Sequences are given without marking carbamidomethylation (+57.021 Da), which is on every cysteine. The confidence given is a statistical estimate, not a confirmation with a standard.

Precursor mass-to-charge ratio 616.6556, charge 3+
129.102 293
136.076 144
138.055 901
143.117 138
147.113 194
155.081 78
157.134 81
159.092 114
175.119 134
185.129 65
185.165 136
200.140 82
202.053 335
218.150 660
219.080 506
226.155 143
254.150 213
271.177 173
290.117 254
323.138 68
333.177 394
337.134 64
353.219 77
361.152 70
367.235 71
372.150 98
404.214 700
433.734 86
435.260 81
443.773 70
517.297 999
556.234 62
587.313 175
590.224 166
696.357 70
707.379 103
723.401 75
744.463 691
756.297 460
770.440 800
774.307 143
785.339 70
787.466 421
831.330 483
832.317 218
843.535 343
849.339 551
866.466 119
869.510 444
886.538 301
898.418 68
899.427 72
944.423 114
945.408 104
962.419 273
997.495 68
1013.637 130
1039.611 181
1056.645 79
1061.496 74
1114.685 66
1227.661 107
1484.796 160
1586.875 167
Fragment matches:
129.102 y1-18
147.113 y1
155.081 b2-64
157.134 IA-28 internal
185.129 IA internal
200.140 y2-18
218.150 y2
219.080 b2
271.177 VK(+43.01) internal
290.117 b3
333.177 y3
361.152 b4
372.150 AAND internal
404.214 y4
435.260 y8-17^2
443.773 y8^2
517.297 y5
590.224 b6
770.440 y7-17
774.307 b8-18
785.339 b9-64
787.466 y7
831.330 b9-18
832.317 b9-17
849.339 b9
869.510 y8-17
886.538 y8
944.423 b10-18
962.419 b10
997.495 b11-64
1039.611 y10-17
1056.645 y10
1061.496 b11
Proposed peptides: {"AM(+15.99)AANDTTGLVK(+43.01)VIADAK": "good"}
PTMs: oxidation on M2 and carbamylation on K12
Calculated monoisotopic mass: 1846.9459 Da
Mass error: -0.5 ppm
Explained intensity: 62%
Bond coverage: 13 of 17
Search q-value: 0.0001
From protein: Dihydrolipoyl dehydrogenase (lpdG, Q9I3D1)
Location: 393-410
Precursor neutral mass: 1846.945 Da

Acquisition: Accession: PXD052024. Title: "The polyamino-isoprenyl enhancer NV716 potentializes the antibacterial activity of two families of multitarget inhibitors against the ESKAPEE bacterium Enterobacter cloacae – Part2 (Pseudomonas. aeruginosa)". Organism(s): Pseudomonas aeruginosa BWHPSA046. Proteolysis: trypsin. These spectra were measured on Q Exactive Plus. The peak lists were processed by MaxQuant, which moves fragments of known charge to their 1+ m/z.